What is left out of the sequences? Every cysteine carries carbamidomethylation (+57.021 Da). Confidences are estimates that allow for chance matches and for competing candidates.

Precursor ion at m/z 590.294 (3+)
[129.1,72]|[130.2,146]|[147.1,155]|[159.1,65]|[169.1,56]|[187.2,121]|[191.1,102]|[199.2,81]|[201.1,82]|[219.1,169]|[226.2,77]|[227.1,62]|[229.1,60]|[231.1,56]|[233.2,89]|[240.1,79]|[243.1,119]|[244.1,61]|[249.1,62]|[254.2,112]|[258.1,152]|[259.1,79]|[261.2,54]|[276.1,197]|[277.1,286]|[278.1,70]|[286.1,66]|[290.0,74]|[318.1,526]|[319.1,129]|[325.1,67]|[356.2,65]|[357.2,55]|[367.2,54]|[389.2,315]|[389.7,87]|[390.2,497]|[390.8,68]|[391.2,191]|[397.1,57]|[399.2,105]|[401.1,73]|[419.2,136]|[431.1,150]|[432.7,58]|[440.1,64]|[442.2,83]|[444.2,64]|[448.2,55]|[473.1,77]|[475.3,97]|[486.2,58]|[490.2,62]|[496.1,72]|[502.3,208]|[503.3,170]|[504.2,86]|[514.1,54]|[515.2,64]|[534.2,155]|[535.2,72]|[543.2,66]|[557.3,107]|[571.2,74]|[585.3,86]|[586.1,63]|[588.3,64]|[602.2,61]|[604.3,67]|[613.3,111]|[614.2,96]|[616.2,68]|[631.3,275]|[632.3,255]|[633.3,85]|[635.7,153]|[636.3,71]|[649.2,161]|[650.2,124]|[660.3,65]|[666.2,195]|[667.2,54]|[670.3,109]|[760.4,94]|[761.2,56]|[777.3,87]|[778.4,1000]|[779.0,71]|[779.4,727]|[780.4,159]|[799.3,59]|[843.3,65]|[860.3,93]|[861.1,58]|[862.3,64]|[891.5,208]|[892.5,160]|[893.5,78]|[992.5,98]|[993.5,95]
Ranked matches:
1. M(+15.99)AVTDDQTLFELLEK	99%
Share of listed intensity explained: 41%
Bond coverage: 13 of 14
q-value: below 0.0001
Source protein: 3-dehydroquinate synthase (Tery_2977, Q110D9)
Residues: 244-258
Species: Trichodesmium erythraeum
Order taken from the database: M1-A2
Fragment ions:
129.1 y1-H2O
147.1 y1
191.1 a2
201.1 b2-H2O
219.1 b2
258.1 y2-H2O
276.1 y2
318.1 b3
389.2 y3
390.2 y6++
401.1 b4-H2O
419.2 b4
502.3 y4
534.2 b5
535.2 b5 iso1
613.3 y5-H2O
631.3 y5
649.2 b6
760.4 y6-H2O
761.2 y6-H2O iso1
777.3 b7
778.4 y6
860.3 b8-H2O
861.1 b8-H2O iso1
891.5 y7
992.5 y8

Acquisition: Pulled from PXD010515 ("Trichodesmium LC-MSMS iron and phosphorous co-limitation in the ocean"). The specimen is from Trichodesmium erythraeum IMS101. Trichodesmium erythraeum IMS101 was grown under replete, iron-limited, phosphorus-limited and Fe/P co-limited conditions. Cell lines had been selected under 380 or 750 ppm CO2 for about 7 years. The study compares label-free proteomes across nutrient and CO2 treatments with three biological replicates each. Recorded for this sample: strain: IMS101. Digestion enzyme: trypsin. Acquisition instrument: Orbitrap Fusion. MS2 resolution: low (0.5 m/z tolerance).